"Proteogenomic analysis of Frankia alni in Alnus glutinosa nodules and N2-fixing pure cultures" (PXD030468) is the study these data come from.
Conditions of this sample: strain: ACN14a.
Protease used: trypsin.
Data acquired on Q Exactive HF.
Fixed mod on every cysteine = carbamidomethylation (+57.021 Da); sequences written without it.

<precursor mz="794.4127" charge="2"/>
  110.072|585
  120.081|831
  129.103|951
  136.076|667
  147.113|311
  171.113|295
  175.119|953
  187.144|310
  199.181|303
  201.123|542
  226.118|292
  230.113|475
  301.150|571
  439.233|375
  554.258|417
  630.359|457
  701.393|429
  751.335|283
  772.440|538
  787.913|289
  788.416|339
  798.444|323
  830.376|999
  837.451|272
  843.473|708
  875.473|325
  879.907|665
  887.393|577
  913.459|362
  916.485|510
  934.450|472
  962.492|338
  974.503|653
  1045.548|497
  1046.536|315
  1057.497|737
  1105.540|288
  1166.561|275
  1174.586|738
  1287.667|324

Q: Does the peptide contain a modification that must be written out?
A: No, none to report.

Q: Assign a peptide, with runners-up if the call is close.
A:
  SAAAIEAMAAAGEVVAR (almost certain, 99%)

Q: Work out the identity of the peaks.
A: y(1) = 175.12, b(3) = 230.11, b(4) = 301.15, y(6) = 630.36, y(7) = 701.39, y(8) = 772.44, y(9) = 843.47, y(10) = 974.50, y(11) = 1045.55, y(12) = 1174.59, y(13) = 1287.67

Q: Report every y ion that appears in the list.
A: y1, y6, y7, y8, y9, y10, y11, y12 and y13.

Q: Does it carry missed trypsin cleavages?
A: Missed sites: 0.

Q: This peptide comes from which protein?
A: Methionine aminopeptidase (map, Q0RJD0), residues 5 to 21.

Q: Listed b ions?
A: b3 and b4.